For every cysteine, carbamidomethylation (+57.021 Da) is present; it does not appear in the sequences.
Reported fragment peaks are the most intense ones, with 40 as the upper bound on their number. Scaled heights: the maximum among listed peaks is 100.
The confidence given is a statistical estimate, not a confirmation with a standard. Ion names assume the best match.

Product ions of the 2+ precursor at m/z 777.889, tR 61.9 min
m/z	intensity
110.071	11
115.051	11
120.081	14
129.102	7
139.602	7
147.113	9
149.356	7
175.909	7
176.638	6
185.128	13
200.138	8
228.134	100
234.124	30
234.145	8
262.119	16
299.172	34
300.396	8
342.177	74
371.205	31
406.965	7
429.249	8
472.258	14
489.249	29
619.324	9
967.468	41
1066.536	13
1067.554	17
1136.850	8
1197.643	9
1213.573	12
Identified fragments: 147.113 (y1); 234.145 (y2); 371.205 (y3); 472.258 (y4); 619.324 (y5); 967.468 (y8); 1066.536 (y9); 115.051 (b1); 228.134 (b2); 342.177 (b3); 489.249 (b4); 129.102 (y1-H2O); 200.138 (a2); 234.124 (internal-NF-CO); 262.119 (internal-NF); 110.071 (H immonium); 120.081 (F immonium)
Call: [Carbamyl]-ALNFVGQYFTHSK (0.99)
PTMs: carbamylation on the N-terminus
Molecular formula: C72H103N19O20
Cleavages seen: 10 of 12
Measured neutral mass: 1553.763 Da
Order not fixed by the main ion series: G6-Y8

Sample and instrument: Derived from Homo sapiens. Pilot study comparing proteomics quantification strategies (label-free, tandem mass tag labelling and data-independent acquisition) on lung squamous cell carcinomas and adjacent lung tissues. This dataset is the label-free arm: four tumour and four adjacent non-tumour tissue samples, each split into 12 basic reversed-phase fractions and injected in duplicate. Recorded for this sample: material: lung tissue; clinical group: adjacent non-tumor lung; method: label-free LC-MS/MS, Q Exactive, basic reversed-phase fractionation; fraction: bRPLC fraction 09. Proteins were cut into peptides with trypsin. Frag. method: HCD.